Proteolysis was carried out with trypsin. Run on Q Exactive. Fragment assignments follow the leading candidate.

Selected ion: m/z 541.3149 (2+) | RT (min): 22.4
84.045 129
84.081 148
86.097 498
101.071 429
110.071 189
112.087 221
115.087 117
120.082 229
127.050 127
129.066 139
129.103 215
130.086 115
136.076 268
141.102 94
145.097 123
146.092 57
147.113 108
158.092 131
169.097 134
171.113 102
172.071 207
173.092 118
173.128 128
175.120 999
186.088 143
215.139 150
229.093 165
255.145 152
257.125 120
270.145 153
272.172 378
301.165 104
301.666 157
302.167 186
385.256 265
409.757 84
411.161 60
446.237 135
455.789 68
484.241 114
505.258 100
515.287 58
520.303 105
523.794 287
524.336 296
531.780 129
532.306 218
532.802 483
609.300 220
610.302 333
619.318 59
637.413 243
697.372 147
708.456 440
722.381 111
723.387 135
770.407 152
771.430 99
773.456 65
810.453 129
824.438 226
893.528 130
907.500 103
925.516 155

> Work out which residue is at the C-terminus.
Arginine, symbol R.

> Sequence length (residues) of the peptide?
Length: 10 residues.

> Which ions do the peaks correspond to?
175.120,y1 +R
272.172,y2 +P
385.256,y3 +L
455.789,y8^2
172.071,b2 +GN
229.093,b3 +G
697.372,b7
810.453,b8 +L
907.500,b9 +P
158.092,y1-NH3
255.145,y2-NH3
524.336,y4-NH3
637.413,y5-NH3
708.456,y6-NH3
893.528,y8-NH3
411.161,b5-NH3
532.306,precursor-H2O^2
532.802,precursor-NH3^2
186.088,int(GQ)
84.045,imm. Q-NH3
86.097,imm. L/I
101.071,imm. Q
112.087,imm. R-NH3

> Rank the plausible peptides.
GNGQAIRLPR (very strong, 99%)
Another precursor seems to contribute: AGQTLYAAER (2+), giving b2 129.066, b3 257.125, y4 446.237, y5 609.300, y6 722.381